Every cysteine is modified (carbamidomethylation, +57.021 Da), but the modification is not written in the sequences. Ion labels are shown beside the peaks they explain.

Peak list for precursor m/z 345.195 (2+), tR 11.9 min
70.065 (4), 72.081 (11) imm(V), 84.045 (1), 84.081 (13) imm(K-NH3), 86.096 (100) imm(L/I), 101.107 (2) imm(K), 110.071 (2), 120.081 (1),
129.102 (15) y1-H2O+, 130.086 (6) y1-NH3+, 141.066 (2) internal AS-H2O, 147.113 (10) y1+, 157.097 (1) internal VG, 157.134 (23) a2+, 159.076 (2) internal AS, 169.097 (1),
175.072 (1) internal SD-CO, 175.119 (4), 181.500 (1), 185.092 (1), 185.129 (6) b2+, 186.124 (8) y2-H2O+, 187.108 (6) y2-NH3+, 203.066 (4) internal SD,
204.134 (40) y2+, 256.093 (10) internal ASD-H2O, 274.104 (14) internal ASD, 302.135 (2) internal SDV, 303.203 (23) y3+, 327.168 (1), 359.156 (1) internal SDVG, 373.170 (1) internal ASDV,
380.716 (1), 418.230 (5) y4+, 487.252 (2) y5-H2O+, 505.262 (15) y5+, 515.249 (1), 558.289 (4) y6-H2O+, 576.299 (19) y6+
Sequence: LASDVGK
ID confidence: 99%
Modifications: none; Backbone bonds with an ion: 6 of 6; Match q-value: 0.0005; From protein: ADP/ATP translocase (TGME49_249900, A0A125YLS6); Protein positions: 158-164; Taxon: Toxoplasma gondii; Order not fixed by the main ion series: none

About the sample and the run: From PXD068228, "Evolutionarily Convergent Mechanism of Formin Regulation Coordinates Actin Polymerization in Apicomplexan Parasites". Sample species: Toxoplasma gondii ME49. The sample: strain: ME49; extract: in-gel tryptic digest. For digestion, trypsin was used. Recorded on Orbitrap Eclipse.